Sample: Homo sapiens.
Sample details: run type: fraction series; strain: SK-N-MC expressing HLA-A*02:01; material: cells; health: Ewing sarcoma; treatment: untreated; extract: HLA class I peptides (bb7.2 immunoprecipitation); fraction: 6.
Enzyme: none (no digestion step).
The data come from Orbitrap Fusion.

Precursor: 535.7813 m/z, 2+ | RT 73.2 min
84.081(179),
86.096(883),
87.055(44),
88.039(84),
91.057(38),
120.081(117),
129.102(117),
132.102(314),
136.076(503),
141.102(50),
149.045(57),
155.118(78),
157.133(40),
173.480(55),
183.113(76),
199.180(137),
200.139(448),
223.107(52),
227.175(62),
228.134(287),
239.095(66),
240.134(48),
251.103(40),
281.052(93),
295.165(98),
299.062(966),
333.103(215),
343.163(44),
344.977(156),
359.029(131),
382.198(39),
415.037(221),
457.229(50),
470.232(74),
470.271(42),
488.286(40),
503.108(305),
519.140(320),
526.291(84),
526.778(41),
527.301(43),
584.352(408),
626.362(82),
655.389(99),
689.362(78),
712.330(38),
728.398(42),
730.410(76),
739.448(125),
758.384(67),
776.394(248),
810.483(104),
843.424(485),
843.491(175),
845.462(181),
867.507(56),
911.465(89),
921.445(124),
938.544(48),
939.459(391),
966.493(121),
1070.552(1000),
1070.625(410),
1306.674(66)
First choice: NLDKAFSYI
Certainty: very high
Modified residues: none
Molecular formula: C50H75N11O15
Monoisotopic mass: 1069.5444 Da
Precursor mass error: +3.4 ppm
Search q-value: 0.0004
Precursor neutral mass: 1069.548 Da
Order not shown by the fragments: N1-L2, K4-F6
Annotated peaks: 84.081: K-NH3 immonium; 86.096: L/I immonium; 87.055: a1; 88.039: D immonium; 120.081: F immonium; 132.102: y1; 136.076: Y immonium; 200.139: a2; 228.134: b2; 295.165: y2; 343.163: b3; 382.198: y3; 470.232: b8++; 526.778: prec-H2O++; 689.362: b6; 728.398: y6; 758.384: b7-H2O; 776.394: b7; 843.424: y7; 911.465: a8; 921.445: b8-H2O; 939.459: b8; 1070.552: prec